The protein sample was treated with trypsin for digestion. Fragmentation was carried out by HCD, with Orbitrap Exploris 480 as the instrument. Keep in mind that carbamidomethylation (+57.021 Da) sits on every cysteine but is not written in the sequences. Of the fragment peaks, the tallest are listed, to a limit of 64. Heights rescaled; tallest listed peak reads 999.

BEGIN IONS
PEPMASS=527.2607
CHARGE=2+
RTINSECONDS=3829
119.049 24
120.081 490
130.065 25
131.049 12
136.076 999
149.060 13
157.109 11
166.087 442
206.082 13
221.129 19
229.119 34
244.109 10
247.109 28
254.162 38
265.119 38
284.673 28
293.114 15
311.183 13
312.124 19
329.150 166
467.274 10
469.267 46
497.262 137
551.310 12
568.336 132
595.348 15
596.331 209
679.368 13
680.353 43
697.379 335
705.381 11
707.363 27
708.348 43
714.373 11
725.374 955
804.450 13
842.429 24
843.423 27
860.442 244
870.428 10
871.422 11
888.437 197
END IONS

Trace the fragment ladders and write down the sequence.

The 2+ precursor ion, m/z 527.2607, has neutral mass 1052.507 Da.

Take a proton (1.007) as the start and read the b series from the N-terminus:
b2 254.162: +253.155 = a gap that may be P + R (this step gives no order)
b3 311.183: +57.021 = G
b4 497.262: +186.079 = W
b5 596.331: +99.069 = V
b6 725.374: +129.043 = E
b7 888.437: +163.063 = Y
From the last b ion up to MH+ less water: 147.07 = F

Partial sequence: (253.155 Da)GWVEYF.

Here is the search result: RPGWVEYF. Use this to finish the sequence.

RP weighs 253.154, for the gap of 253.155.
Peptide mass: 1052.508 Da (calculated).

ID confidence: very strong, 99%
Peak identities:
- 166.09: y_1+
- 329.15: y_2+
- 254.16: b_2+
- 311.18: b_3+
- 497.26: b_4+
- 596.33: b_5+
- 725.37: b_6+
- 888.44: b_7+
- 707.36: b_6-H2O+
- 708.35: b_6-NH3+
- 870.43: b_7-H2O+
- 469.27: a_4+
- 568.34: a_5+
- 697.38: a_6+
- 860.44: a_7+
- 229.12: internal VE
- 244.11: internal GW
- 265.12: internal EY-CO
- 293.11: internal EY
- 120.08: immonium F
- 136.08: immonium Y